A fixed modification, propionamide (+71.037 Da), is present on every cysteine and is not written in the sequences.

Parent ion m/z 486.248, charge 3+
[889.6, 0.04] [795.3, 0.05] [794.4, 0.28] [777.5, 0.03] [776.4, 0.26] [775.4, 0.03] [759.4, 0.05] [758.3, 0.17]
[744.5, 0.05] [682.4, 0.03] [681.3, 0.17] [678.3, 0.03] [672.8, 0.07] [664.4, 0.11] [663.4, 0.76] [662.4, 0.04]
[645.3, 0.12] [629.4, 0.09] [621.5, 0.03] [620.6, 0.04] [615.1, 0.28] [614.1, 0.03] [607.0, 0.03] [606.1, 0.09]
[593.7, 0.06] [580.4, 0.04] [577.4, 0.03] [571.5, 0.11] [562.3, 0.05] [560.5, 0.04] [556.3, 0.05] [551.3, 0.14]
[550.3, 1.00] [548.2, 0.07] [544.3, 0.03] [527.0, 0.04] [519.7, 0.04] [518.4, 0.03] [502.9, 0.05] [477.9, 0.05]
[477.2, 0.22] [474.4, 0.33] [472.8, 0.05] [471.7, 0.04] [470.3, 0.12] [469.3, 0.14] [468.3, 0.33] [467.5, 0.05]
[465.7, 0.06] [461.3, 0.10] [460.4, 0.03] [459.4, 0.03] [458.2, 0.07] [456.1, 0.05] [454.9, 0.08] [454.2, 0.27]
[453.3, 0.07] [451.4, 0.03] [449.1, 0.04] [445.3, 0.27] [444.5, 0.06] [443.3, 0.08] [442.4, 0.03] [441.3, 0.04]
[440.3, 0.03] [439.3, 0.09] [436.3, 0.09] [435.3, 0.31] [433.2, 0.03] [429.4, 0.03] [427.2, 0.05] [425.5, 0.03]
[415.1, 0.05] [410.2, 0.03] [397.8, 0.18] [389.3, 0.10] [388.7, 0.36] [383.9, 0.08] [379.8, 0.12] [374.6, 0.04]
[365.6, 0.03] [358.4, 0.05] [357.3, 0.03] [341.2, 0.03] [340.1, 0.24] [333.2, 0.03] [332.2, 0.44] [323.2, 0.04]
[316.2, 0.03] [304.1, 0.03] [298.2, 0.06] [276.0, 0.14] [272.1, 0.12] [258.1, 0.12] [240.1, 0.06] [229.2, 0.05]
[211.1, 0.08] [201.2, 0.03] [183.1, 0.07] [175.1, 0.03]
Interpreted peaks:
m/z 175.1: y1 +R
m/z 272.1: y2 +P
m/z 435.3: y3 +Y
m/z 550.3: y4 +D
m/z 663.4: y5 +I
m/z 776.4: y6 +I
m/z 439.3: y7++ +T
m/z 571.5: y9++ +YT
m/z 615.1: y10++ +S
m/z 229.2: b2 +EV
m/z 316.2: b3 +S
m/z 580.4: b5 +YT
m/z 681.3: b6 +T
m/z 794.4: b7 +I
m/z 397.8: b7++
m/z 454.2: b8++ +I
m/z 645.3: y5-H2O
m/z 379.8: y6-H2O++
m/z 211.1: b2-H2O
m/z 298.2: b3-H2O
m/z 461.3: b4-H2O
m/z 445.3: b8-H2O++
m/z 332.2: b6-H2O++ or y5++
m/z 388.7: y6++ or b7-H2O++
m/z 436.3: y3 isotope
m/z 551.3: y4 isotope
m/z 682.4: b6 isotope
m/z 777.5: y6 isotope
m/z 795.3: b7 isotope
Proposed peptide: EVSYTTIIDYPR (confident)
Formula: C66H101N15O22
Intensity explained: 56%
Bonds covered: 9 of 11
Order taken from the database: E1-V2, Y4-T5

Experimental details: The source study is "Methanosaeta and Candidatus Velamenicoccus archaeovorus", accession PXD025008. Conditions of this sample: run type: fraction series; organism: Methanosaeta and Candidatus Velamenicoccus archaeovorus (enrichment culture); material: cells; medium: methanogenic medium with limonene as carbon source; extract: 10 000 S pellet (10kS cells); fraction: gel slice 04. The proteins were cleaved with trypsin. MS/MS on LTQ Orbitrap Velos, fragmentation by CID. Low-resolution MS/MS; allow 0.5 m/z on fragment masses.